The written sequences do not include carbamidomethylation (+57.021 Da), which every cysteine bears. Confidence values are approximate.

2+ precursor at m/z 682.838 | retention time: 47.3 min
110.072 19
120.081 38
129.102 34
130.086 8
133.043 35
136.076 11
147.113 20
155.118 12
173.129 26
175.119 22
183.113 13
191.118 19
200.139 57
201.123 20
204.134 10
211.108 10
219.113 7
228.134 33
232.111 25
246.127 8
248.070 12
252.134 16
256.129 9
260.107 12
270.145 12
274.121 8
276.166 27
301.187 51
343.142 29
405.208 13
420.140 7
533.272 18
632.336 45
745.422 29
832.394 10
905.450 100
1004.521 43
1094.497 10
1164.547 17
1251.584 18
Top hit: ISCVCIVQETR
Estimated confidence: very high, 99%
Calculated monoisotopic mass: 1363.6588 Da
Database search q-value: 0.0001
From protein: Transglutaminase-like domain-containing protein (DPMN_169876, A0A9D4DXB5)
Protein positions: 651-661
Precursor neutral mass: 1363.661 Da
Order not fixed by the main ion series: none
Assignments: immonium C(cam) = 133.043, a2 = 173.129, y1 = 175.119, b2-H2O = 183.113, int(VQ-CO) = 200.139, b2 = 201.123, int(VQ) = 228.134, int(CV-CO) = 232.111, int(CI-CO) = 246.127, int(SC) = 248.070, int(CV) = 260.107, int(CI) = 274.121, y2 = 276.166, b3-H2O = 343.142, y3 = 405.208, int(CVC) = 420.140, y4 = 533.272, y5 = 632.336, y6 = 745.422, b7 = 832.394, y7 = 905.450, y8 = 1004.521, y9 = 1164.547, y10 = 1251.584

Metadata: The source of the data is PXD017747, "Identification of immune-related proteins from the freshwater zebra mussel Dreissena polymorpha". The biological source of the sample is Dreissena polymorpha. Hemolymph centrifuged into hemocytes (Tri-reagent extraction) and plasma (acetone precipitation); short SDS-PAGE migration, single band, trypsin digestion; nanoLC C18 90 min gradient, Q Exactive HF data-dependent Top20, spectral counting. Digest: trypsin. Instrument of acquisition: Q Exactive HF.